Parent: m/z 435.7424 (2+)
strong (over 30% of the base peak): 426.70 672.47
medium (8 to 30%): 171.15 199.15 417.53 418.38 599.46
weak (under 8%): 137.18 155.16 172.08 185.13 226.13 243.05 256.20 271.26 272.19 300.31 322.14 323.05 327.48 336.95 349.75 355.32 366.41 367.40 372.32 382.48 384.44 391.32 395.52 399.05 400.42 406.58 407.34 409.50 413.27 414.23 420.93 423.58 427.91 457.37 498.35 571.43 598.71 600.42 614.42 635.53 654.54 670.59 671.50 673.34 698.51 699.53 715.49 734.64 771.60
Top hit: VVTNSNTK[Label:13C(6)15N(2)] [near certain, 99%]
Formula: C29[13C]6H63N9[15N]2O14 | Precursor mass error: +0.5 ppm | Matched intensity: 60% | Cleavages seen: 3 of 7 | Measured neutral mass: 869.470 Da | Residues the ladder does not order: N4-K8
Explained peaks:
171.15,a2
199.15,b2
426.70,parent-H2O++
571.43,y5
672.47,y6
673.34,y6 isotope
698.51,b7-H2O
771.60,y7

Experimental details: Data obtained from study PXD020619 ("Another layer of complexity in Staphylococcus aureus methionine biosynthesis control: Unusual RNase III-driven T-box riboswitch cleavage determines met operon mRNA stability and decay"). The analysed material came from Staphylococcus aureus subsp. aureus str. Newman. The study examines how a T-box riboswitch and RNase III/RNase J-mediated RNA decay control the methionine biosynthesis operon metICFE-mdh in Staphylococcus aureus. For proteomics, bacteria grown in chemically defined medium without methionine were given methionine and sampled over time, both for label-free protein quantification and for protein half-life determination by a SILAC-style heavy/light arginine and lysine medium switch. For digestion, trypsin was used. The experiment used CID for fragmentation. Fragment m/z values are accurate only to about 0.5.